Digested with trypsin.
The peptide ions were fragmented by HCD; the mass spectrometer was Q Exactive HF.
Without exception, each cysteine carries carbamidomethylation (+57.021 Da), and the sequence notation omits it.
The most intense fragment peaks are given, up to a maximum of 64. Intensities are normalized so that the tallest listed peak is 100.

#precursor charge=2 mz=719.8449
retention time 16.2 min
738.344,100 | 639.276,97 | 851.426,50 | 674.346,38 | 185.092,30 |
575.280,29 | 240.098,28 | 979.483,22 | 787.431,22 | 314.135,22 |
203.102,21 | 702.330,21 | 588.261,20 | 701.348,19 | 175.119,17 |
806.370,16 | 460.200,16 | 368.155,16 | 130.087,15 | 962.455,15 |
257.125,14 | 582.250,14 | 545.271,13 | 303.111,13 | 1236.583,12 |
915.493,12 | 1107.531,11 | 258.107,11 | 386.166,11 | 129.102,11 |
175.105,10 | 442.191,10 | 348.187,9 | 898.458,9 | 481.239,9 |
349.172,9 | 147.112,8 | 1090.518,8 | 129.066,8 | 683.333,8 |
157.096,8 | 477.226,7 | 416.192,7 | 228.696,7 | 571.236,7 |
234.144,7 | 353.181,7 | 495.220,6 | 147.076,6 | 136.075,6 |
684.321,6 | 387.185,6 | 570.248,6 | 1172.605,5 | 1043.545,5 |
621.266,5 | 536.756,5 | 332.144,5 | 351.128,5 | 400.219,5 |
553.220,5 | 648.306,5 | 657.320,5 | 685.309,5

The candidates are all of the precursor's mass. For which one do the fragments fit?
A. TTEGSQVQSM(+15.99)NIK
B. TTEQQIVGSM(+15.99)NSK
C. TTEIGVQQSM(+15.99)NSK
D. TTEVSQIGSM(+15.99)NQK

Choice B (TTEQQIVGSM(+15.99)NSK).

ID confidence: 0.99
Peak annotations: {"738.344": "y7", "639.276": "y6", "851.426": "y8", "674.346": "y7-CH4SO", "185.092": "b2-H2O", "575.280": "y6-CH4SO", "240.098": "internal EQ-H2O", "979.483": "y9", "787.431": "y8-CH4SO", "314.135": "b3-H2O", "203.102": "b2", "588.261": "b5", "701.348": "b6", "460.200": "b4", "368.155": "internal EQQ-H2O", "130.087": "y1-NH3", "962.455": "y9-NH3", "257.125": "internal QQ", "582.250": "y5", "545.271": "y10-H2O^2+", "1236.583": "y11", "1107.531": "y10", "258.107": "internal EQ", "386.166": "internal EQQ", "129.102": "y1-H2O", "175.105": "a2", "442.191": "b4-H2O", "348.187": "y3", "481.239": "y9-H2O^2+", "147.112": "y1", "1090.518": "y10-NH3", "683.333": "b6-H2O", "157.096": "internal VG", "571.236": "b5-NH3", "234.144": "y2", "495.220": "y4", "684.321": "b6-NH3", "570.248": "b5-H2O", "1043.545": "y10-CH4SO", "621.266": "y6-H2O", "332.144": "b3"}